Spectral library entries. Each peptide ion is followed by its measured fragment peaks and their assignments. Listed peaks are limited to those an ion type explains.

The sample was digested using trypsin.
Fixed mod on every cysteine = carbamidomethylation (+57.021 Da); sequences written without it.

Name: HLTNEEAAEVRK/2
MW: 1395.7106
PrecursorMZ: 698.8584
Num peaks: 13
110.073 21 imm. H
223.154 54 a_2
251.147 76 b_2
286.192 7 y_2-NH3
402.285 13 y_3
531.325 12 y_4
673.395 12 y_6
802.436 14 y_7
931.471 8 y_8
1045.529 21 y_9
1129.537 12 y_10-NH3
1146.575 100 y_10
1259.653 28 y_11
Confidence: very strong